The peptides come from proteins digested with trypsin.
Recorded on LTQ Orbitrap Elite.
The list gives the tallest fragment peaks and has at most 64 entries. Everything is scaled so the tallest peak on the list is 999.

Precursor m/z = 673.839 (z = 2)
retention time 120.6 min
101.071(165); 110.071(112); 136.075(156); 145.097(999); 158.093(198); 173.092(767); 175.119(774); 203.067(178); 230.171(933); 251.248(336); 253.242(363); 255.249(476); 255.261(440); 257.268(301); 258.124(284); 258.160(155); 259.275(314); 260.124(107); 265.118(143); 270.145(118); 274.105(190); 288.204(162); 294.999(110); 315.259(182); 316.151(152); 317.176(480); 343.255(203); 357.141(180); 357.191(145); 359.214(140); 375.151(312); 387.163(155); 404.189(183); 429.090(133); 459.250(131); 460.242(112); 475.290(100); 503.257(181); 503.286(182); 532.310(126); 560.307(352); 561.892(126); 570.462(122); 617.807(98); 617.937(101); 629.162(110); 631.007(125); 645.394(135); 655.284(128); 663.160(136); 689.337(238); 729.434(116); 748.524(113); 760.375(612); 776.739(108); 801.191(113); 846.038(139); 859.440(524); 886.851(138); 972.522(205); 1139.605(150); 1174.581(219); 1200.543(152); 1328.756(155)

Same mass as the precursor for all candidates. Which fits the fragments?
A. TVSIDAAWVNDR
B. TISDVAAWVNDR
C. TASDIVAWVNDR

Answer: C
Looking at matched b and y ions, we get 5 for A, 5 for B and 11 for C.

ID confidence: very strong
Ion assignments:
  145.097 a2
  158.093 y1-NH3
  173.092 b2
  175.119 y1
  260.124 b3
  274.105 int ASD
  316.151 int SDI
  357.141 b4-H2O
  357.191 int VAW
  375.151 b4
  387.163 y3-NH3
  404.189 y3
  503.257 y4
  689.337 y5
  760.375 y6
  859.440 y7
  972.522 y8
  1174.581 y10